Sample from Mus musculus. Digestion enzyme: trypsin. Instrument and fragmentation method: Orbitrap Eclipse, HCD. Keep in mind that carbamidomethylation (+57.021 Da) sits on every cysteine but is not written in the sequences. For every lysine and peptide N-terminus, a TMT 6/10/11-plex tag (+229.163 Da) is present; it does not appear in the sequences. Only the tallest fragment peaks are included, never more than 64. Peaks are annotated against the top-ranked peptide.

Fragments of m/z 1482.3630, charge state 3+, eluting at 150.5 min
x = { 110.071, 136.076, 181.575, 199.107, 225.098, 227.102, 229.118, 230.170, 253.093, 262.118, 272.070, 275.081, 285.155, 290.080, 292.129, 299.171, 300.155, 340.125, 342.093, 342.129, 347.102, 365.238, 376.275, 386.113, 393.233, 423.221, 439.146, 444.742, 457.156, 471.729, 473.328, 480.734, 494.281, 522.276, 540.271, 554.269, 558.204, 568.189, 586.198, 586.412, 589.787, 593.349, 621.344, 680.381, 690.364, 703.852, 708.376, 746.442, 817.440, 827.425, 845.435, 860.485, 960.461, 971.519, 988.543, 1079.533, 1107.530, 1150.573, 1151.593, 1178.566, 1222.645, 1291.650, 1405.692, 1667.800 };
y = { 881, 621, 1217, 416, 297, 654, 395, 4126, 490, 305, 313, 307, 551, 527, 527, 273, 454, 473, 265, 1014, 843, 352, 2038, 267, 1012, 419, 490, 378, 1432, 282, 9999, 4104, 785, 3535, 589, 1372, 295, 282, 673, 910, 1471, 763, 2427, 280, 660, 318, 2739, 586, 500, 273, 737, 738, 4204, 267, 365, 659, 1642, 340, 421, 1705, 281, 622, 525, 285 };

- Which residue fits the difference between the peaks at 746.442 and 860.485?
  Peak-to-peak difference 114.043; matches asparagine (N), residue mass 114.043.

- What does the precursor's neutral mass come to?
  Mass (neutral) 4444.067 Da, computed as (m/z − 1.00728) × 3.

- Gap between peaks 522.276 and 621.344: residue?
  Gap of 99.068 observed, consistent with residue mass 99.068 for valine (V).

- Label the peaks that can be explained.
  imm. H 110.07
imm. Y 136.08
int PE-CO 199.11
int SH 225.10
int PE 227.10
int EV 229.12
tag ion 230.17
int HD 253.09
int NF 262.12
int EC-H2O 272.07
int NC 275.08
int QGV 285.16
int EC 290.08
int YQ 292.13
int AIN 299.17
int EGI 300.16
int SHD 340.13
int PED 342.13
int CEG 347.10
a_1 365.24
y_1 376.28
b_1 393.23
b_5++ 423.22
int PEDD 457.16
b_6-H2O++ 471.73
y_2 473.33
b_6++ 480.73
a_2 494.28
b_2 522.28
b_7++ 554.27
int PEDDE 586.20
y_3 586.41
b_8++ 589.79
a_3 593.35
b_3 621.34
a_4 680.38
b_4-H2O 690.36
b_4 708.38
y_4 746.44
a_5 817.44
b_5-H2O 827.43
b_5 845.44
y_5 860.49
b_6 960.46
y_6-NH3 971.52
y_6 988.54
a_7 1079.53
b_7 1107.53
a_8 1150.57
b_8 1178.57
y_8 1222.65
b_9 1291.65
b_10 1405.69

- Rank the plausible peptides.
  YEVSHDFAINFNPEDDECEGIQGVVEAYQNCLPK, confident